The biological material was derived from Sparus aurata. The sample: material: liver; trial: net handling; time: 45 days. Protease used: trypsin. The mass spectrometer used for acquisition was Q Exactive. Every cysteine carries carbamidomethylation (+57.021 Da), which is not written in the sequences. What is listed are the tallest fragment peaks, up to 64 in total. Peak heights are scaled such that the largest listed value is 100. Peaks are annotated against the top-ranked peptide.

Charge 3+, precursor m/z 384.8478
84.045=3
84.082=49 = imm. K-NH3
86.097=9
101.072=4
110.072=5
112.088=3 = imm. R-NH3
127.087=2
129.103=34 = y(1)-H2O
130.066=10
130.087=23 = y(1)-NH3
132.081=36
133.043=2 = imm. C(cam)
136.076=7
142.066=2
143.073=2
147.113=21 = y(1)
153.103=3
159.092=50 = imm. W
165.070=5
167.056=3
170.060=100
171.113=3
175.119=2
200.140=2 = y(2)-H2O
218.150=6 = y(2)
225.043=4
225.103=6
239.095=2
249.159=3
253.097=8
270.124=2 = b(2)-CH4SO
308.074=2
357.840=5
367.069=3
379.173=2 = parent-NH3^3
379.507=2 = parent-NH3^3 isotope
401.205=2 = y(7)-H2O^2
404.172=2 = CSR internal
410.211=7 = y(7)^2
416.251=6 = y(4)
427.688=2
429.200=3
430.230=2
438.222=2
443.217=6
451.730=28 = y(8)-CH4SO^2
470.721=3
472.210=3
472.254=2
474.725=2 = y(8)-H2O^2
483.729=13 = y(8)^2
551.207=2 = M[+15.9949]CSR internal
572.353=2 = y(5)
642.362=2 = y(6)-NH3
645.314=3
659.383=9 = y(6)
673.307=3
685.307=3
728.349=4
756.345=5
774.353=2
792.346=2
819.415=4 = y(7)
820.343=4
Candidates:
1. WM[+15.9949]CSRPTAK - 99%
Modified residues: oxidation on M2
Calculated monoisotopic mass: 1151.5216 Da
Mass error: -0.0 ppm
Intensity explained: 50%
Bonds covered: 7 of 8
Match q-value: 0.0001
Residues the ladder does not order: P6-T7